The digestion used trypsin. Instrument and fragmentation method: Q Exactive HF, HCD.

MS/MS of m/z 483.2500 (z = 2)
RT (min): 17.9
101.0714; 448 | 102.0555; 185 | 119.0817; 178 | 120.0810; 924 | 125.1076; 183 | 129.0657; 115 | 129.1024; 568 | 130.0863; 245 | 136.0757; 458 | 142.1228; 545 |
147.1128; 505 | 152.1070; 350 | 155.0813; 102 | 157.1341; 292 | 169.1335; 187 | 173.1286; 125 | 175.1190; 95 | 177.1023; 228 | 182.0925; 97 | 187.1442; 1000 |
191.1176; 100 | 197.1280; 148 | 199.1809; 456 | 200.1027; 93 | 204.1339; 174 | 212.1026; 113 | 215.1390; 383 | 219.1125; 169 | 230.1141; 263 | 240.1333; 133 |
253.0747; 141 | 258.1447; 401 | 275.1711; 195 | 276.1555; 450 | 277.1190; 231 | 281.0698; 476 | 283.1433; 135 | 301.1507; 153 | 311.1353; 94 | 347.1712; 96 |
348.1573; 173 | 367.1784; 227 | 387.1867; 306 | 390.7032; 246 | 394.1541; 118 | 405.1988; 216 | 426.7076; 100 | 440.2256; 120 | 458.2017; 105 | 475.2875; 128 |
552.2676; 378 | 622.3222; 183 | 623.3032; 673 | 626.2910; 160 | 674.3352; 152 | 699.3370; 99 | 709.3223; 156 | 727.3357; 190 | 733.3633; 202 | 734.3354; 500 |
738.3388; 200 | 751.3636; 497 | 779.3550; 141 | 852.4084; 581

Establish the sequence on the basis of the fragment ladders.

The precursor has m/z 483.2500 and charge 2+, which gives a neutral mass of 964.485 Da.

y-ion series, C-terminus onward, starting at 19.018 (water plus a proton):
y1 147.1128: +128.0950 = K
y2 276.1555: +129.0427 = E
y3 405.1988: +129.0433 = E
y4 552.2676: +147.0688 = F
y5 623.3032: +71.0356 = A
y6 751.3636: +128.0604 = Q
y7 852.4084: +101.0448 = T
From the final y ion to the full peptide (MH+): 113.08 = L/I

Sequence matched: LTQAFEEK (theoretical mass 964.487 Da). The masses do not tell L from I, so that choice is not read from the ladders.

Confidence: high
Identified fragments:
imm. Q 101.0714
imm. E 102.0555
imm. F 120.0810
y1-H2O 129.1024
y1-NH3 130.0863
y1 147.1128
a2 187.1442
int(AF-CO) 191.1176
b2-H2O 197.1280
int(QA) 200.1027
int(TQ-H2O) 212.1026
b2 215.1390
int(AF) 219.1125
int(TQ) 230.1141
y2-H2O 258.1447
y2 276.1555
int(FE) 277.1190
int(TQA) 301.1507
int(QAF) 347.1712
int(AFE) 348.1573
y6-H2O++ 367.1784
y3-H2O 387.1867
y3 405.1988
y7++ 426.7076
y4 552.2676
y5 623.3032
y6-NH3 734.3354
y6 751.3636
y7 852.4084